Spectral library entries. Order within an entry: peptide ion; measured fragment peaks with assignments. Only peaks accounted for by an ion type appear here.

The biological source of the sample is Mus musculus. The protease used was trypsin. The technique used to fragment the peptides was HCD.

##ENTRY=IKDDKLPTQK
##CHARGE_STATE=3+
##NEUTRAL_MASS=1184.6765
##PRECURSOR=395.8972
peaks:
70.066 | 0.14 (P immonium)
84.081 | 0.40 (K-NH3 immonium)
86.097 | 1.00 (L/I immonium)
101.071 | 0.05 (Q immonium)
129.102 | 0.84 (y1-H2O)
130.086 | 0.11 (y1-NH3)
147.113 | 0.17 (y1)
237.140 | 0.21 (y4^2)
242.186 | 0.05 (b2)
244.129 | 0.05 (internal KD)
258.145 | 0.08 (y2-NH3)
275.171 | 0.06 (y2)
357.213 | 0.09 (b3)
359.156 | 0.04 (internal KDD)
376.219 | 0.10 (y3)
455.262 | 0.07 (y4-H2O)
472.243 | 0.11 (b4)
472.755 | 0.05 (y8^2)
473.273 | 0.34 (y4)
487.251 | 0.07 (internal KDDK)
536.805 | 0.07 (y9^2)
582.327 | 0.06 (b5-H2O)
600.335 | 0.07 (b5)
Reliability: 0.90

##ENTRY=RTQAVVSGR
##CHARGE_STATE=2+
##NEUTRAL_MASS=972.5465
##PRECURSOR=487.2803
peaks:
157.108 | 0.09 (y1-H2O)
158.092 | 0.16 (y1-NH3)
175.119 | 0.45 (y1)
302.146 | 0.15 (y3-NH3)
478.275 | 0.31 (prec-H2O^2)
478.770 | 1.00 (prec-NH3^2)
556.322 | 0.09 (b5)
655.387 | 0.11 (b6)
716.406 | 0.08 (y7)
799.440 | 0.11 (b8)
817.454 | 0.17 (y8)
Reliability: 0.98

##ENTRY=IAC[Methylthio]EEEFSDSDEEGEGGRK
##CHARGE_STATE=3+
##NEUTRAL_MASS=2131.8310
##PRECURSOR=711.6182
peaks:
157.134 | 0.73 (a2)
185.128 | 0.74 (b2)
251.051 | 0.19 (internal C[Methylthio]E-CO)
259.093 | 0.25 (internal EE)
279.046 | 0.32 (internal C[Methylthio]E)
408.087 | 0.18 (internal C[Methylthio]EE)
417.257 | 0.24 (y4)
537.131 | 0.17 (internal C[Methylthio]EEE)
589.747 | 0.14 (y11^2)
603.320 | 0.36 (y6)
633.265 | 0.30 (y12^2)
706.799 | 0.57 (y13^2)
732.363 | 0.19 (y7)
762.314 | 0.18 (y14-H2O^2)
771.318 | 0.34 (y14^2)
826.836 | 0.19 (y15-H2O^2)
835.843 | 0.41 (y15^2)
861.406 | 0.21 (y8)
891.358 | 0.18 (y16-H2O^2)
900.365 | 0.26 (y16^2)
974.862 | 1.00 (y17^2)
1010.380 | 0.52 (y18^2)
1063.461 | 0.30 (y10)
1178.485 | 0.26 (y11)
1265.523 | 0.58 (y12)
1412.592 | 0.25 (y13)
Reliability: 0.99

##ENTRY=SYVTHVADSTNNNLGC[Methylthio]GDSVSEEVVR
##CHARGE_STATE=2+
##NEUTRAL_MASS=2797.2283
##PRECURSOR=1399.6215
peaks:
175.119 | 0.32 (y1)
209.139 | 0.13 (internal HV-CO)
223.107 | 0.15 (a2)
237.134 | 0.18 (internal HV)
239.114 | 0.24 (internal TH)
251.102 | 0.27 (b2)
274.188 | 0.15 (y2)
338.183 | 0.30 (internal VTH)
373.255 | 0.12 (y3)
502.299 | 0.22 (y4)
560.282 | 0.45 (a5)
570.266 | 0.50 (b5-H2O)
588.276 | 0.90 (b5)
659.353 | 0.22 (a6)
669.334 | 0.08 (b6-H2O)
687.345 | 0.90 (b6)
718.371 | 0.34 (y6)
758.382 | 0.24 (b7)
873.411 | 0.47 (b8)
904.472 | 1.00 (y8)
960.446 | 0.13 (b9)
1076.515 | 0.22 (y10)
1166.005 | 0.17 (y22-NH3^2)
1174.519 | 0.19 (y22^2)
1175.014 | 0.30 (y22^2 isotope)
1225.037 | 0.13 (y23^2)
1225.525 | 0.32 (y11)
1282.541 | 0.75 (y12)
1391.113 | 0.44 (prec-NH3^2)
1395.620 | 0.24 (y13)
1509.654 | 0.19 (y14)
1516.698 | 0.20 (b14)
1623.713 | 0.20 (y15)
1737.750 | 0.21 (y16)
1838.796 | 0.14 (y17)
1839.793 | 0.21 (y17 isotope)
1908.793 | 0.15 (y18-NH3)
1925.836 | 0.53 (y18)
Reliability: 0.99